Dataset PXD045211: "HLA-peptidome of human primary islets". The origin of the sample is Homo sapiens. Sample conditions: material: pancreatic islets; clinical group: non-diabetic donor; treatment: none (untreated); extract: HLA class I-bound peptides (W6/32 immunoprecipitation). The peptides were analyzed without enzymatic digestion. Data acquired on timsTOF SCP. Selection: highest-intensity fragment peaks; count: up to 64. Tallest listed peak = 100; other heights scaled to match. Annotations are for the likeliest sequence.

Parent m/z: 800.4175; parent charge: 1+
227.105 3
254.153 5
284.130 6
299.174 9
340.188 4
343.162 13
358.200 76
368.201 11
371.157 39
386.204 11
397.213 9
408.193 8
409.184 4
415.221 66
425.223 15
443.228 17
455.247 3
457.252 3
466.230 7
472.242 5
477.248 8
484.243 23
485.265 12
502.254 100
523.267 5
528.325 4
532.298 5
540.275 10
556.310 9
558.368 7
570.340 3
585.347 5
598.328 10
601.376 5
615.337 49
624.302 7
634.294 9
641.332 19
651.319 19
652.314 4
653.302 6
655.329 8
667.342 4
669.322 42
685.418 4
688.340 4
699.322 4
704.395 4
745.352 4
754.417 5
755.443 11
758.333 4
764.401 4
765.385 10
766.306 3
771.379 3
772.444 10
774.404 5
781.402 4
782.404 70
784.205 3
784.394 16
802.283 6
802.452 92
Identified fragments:
358.200 y3 +PEI
415.221 y4 +G
502.254 y5 +S
615.337 y6 +I
299.174 b3 +GQI
386.204 b4 +S
443.228 b5 +G
540.275 b6 +P
669.322 b7 +E
340.188 y3-H2O
397.213 y4-H2O
484.243 y5-H2O
368.201 b4-H2O
425.223 b5-H2O
651.319 b7-H2O
641.332 a7
782.404 precursor-H2O
227.105 internal PE
284.130 internal GPE
371.157 internal SGPE
652.314 b7-H2O isotope
Call: GQISGPEI (confidence 98%)
Elemental formula: C34H57N9O13 | Calculated mass: 799.4076 Da | Mass error: +3.3 ppm | Backbone bonds with an ion: 6 of 7 | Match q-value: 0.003 | Protein: Neuroblast differentiation-associated protein AHNAK (AHNAK, Q09666) | Location: 5516-5523 | Species: Homo sapiens | Measured neutral mass: 799.410 Da | Order not shown by the fragments: G1-Q2